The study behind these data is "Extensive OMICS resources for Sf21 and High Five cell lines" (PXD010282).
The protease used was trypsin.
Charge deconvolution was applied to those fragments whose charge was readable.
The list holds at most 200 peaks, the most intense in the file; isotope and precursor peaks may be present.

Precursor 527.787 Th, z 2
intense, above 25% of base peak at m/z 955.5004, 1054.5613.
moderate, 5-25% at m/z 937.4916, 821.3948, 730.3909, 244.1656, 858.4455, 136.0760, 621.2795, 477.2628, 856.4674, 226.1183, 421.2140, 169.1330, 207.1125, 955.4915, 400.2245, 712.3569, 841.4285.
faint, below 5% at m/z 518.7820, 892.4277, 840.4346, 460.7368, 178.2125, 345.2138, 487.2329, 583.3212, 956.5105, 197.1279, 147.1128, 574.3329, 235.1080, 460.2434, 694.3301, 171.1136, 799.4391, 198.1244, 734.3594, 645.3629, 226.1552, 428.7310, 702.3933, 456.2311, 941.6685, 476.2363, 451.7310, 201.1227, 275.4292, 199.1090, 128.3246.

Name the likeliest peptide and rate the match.
- VPQFTHTPK (0.99)

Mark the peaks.
147.11 = y(1), 169.13 = a(2), 171.11 = int. TP-CO, 197.13 = b(2), 198.12 = int. PQ-CO, 199.11 = int. TP, 226.12 = int. PQ, 226.16 = y(2)-H2O, 244.17 = y(2), 345.21 = y(3), 421.21 = y(7)-NH3²⁺, 487.23 = int. FTHT, 518.78 = parent-H2O²⁺, 583.32 = y(5), 730.39 = y(6), 840.43 = y(7)-H2O, 841.43 = y(7)-NH3, 858.45 = y(7), 937.49 = y(8)-H2O, 955.50 = y(8), 956.51 = y(8) iso1

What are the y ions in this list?
y1, y2, y3, y5, y6, y7 and y8.

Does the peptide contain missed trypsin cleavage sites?
It has none.